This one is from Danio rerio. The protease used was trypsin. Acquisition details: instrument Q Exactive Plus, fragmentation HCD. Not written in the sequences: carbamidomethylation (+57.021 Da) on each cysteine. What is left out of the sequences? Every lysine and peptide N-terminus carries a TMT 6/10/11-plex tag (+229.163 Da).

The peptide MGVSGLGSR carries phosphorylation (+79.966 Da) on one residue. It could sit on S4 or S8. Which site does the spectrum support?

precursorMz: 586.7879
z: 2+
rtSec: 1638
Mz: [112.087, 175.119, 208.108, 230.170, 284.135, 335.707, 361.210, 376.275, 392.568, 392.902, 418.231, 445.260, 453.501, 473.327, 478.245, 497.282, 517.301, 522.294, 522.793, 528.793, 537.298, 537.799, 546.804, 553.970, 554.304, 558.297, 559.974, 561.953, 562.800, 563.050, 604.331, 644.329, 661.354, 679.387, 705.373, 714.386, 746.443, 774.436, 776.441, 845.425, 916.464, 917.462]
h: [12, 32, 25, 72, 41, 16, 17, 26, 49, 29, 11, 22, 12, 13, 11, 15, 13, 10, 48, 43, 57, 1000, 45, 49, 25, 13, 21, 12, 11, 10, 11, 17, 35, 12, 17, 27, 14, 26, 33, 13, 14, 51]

The peptide is MGVSGLGS(+79.97)R, with the modification on S8. Ion evidence (b4 at 604.331, b5 at 661.354 and b6 at 774.436) fits S8, not S4.

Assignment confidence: 99%
Peak identities:
112.087 immonium R-NH3
175.119 y1
230.170 cleaved tag
361.210 b1
418.231 b2
517.301 b3
537.799 p-H3PO4++
558.297 y6-H3PO4
604.331 b4
661.354 b5
714.386 y8-H3PO4
746.443 a6
774.436 b6